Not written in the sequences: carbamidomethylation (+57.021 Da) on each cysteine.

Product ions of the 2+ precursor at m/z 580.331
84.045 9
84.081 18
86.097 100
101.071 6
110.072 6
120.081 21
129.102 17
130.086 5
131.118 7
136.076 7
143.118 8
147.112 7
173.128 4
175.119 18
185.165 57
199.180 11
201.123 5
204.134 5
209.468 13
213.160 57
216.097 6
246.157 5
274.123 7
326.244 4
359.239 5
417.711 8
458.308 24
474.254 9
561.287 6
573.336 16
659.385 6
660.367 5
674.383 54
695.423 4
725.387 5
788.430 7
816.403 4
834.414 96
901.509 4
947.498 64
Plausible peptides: {"VLICTDVLAR": "99%"}
Theoretical neutral mass: 1158.6431 Da
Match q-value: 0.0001
Protein's organism: Toxoplasma gondii
Precursor neutral mass: 1158.647 Da
Residues whose order the peaks leave open: V1-L2
Fragment matches:
84.045 9 unassigned
84.081 18 unassigned
86.097 100 imm L/I
101.071 6 unassigned
110.072 6 unassigned
120.081 21 unassigned
129.102 17 unassigned
130.086 5 unassigned
131.118 7 unassigned
136.076 7 unassigned
143.118 8 unassigned
147.112 7 unassigned
173.128 4 unassigned
175.119 18 y1
185.165 57 a2
199.180 11 unassigned
201.123 5 unassigned
204.134 5 unassigned
209.468 13 unassigned
213.160 57 b2
216.097 6 unassigned
246.157 5 y2
274.123 7 internal IC
326.244 4 b3
359.239 5 y3
417.711 8 y7++
458.308 24 y4
474.254 9 y8++
561.287 6 unassigned
573.336 16 y5
659.385 6 unassigned
660.367 5 unassigned
674.383 54 y6
695.423 4 unassigned
725.387 5 unassigned
788.430 7 unassigned
816.403 4 y7-H2O
834.414 96 y7
901.509 4 unassigned
947.498 64 y8

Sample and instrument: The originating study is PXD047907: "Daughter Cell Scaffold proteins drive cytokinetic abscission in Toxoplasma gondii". Species sampled: Toxoplasma gondii GT1. Proteins were subjected to digestion with trypsin. Spectra were acquired on Q Exactive.